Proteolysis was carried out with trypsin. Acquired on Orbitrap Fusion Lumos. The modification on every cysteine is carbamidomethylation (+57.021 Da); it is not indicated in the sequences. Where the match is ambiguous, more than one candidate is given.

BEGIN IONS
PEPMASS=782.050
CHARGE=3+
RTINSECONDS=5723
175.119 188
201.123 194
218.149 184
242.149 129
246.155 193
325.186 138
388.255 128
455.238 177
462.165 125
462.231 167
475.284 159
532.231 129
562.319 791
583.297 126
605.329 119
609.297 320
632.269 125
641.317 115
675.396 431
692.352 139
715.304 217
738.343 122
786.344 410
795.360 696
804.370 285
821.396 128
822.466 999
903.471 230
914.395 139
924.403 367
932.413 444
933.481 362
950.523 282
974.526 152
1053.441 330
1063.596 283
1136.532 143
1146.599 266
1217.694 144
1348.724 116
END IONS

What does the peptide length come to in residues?
Number of residues: 22.

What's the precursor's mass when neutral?
Neutral mass = 3 × (m/z − 1.00728) = 2343.128 Da.

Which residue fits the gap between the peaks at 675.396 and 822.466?
Observed difference: 147.070. Matching residue: phenylalanine (F). Residue mass: 147.068.

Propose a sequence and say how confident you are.
VAM[Oxidation]QDATAQMAM[Oxidation]LQFISSGLAK [0.95]

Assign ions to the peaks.
y2-NH3 201.12
y2 218.15
int(LQ) 242.15
y4 388.26
int(AM[Oxidation]QD) 462.17
y5 475.28
y6 562.32
b6 632.27
y7 675.40
b7-H2O 715.30
b8-H2O 786.34
y8 822.47
b9-H2O 914.40
b9 932.41
y9 950.52
y10 1063.60
y13-CH4SO 1348.72
Likely co-fragmented peptide: AFVHWYVGEGM[Oxidation]EEGEFSEAR, charge 3, m/z 782.68; its peaks: y1 175.12, y2 246.16, b4 455.24, y4 462.23, y5 609.30, b5 641.32, y6 738.34, y7 795.36, y8 924.40, y9 1053.44